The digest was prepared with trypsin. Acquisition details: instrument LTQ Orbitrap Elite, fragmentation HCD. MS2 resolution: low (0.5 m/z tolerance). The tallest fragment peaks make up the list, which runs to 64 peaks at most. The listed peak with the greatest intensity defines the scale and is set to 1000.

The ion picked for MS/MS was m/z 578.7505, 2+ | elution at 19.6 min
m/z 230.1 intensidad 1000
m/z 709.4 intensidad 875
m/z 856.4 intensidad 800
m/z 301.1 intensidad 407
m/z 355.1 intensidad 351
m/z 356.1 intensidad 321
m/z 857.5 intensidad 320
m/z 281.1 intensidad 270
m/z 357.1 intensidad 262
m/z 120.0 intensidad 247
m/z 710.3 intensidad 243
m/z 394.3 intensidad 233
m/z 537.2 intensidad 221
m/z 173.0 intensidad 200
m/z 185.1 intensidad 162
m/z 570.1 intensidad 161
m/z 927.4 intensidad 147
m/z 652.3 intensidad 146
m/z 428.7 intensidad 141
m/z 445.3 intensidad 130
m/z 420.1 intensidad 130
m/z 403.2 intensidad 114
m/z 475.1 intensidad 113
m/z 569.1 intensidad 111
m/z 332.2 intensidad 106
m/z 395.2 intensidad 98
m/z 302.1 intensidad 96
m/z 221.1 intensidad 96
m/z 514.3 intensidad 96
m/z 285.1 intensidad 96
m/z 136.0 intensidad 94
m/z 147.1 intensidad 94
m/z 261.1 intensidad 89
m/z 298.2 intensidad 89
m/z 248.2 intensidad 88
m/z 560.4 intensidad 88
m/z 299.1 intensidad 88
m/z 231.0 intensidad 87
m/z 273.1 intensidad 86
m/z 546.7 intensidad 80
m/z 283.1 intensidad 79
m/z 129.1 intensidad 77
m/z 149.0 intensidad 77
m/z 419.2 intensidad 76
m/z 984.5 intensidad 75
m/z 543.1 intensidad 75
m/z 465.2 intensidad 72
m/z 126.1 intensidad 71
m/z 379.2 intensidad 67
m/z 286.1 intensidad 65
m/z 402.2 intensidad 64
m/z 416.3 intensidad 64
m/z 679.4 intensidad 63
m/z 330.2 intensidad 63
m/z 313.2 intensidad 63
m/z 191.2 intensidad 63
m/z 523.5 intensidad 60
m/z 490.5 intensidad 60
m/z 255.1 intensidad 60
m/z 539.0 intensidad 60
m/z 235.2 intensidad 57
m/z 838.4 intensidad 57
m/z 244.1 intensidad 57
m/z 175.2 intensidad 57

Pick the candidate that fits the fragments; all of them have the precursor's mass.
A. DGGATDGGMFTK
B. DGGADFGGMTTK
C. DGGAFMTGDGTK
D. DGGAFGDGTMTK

Final answer: D, DGGAFGDGTMTK. Ion matches (b and y): 11 for A, 11 for B, 12 for C and 14 for D.

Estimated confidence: 0.99
Peak assignments: 120.0 imm F, 129.1 y1-H2O, 147.1 y1, 173.0 b2, 230.1 b3, 248.2 y2, 273.1 a4, 283.1 b4-H2O, 301.1 b4, 355.1 y7++, 379.2 y3, 428.7 y8++, 537.2 y5, 570.1 precursor-H2O++, 652.3 y6, 709.4 y7, 710.3 y7 M+1, 838.4 y8-H2O, 856.4 y8, 857.5 y8 M+1, 927.4 y9, 984.5 y10